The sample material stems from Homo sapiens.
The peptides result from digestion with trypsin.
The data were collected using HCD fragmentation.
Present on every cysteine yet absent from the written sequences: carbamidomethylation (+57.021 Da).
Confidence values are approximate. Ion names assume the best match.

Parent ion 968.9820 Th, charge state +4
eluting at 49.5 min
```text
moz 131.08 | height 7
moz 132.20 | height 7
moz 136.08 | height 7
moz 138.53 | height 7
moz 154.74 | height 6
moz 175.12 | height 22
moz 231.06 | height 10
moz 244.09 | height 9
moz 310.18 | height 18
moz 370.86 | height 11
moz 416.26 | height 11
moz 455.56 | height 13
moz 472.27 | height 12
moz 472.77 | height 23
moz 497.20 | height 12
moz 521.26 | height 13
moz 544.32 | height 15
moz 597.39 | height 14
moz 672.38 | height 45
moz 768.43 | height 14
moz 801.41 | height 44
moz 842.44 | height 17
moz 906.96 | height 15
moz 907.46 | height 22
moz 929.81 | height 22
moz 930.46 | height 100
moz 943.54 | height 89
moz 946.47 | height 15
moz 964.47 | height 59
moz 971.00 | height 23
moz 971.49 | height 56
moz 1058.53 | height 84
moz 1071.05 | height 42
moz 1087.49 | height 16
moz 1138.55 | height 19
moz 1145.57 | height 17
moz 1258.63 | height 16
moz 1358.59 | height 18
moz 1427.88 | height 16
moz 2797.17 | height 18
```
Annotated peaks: y1 (175.12), y3 (416.26), y8-NH3²⁺ (521.26), y4 (544.32), y5 (672.38), y6 (801.41), y7 (930.46), parent-H2O⁴⁺ (964.47), y8 (1058.53), y10 (1258.63)
Potential peptides:
1. (ac)-IDGLEKTNSKLQEELSAATDRICSLQEEQQQLR (0.90)
Theoretical neutral mass: 3871.9222 Da
Explained intensity: 41%
Cleavages seen: 8 of 32
Taxon: Homo sapiens
Order not shown by the fragments: I1-C23, S24-L25, Q31-L32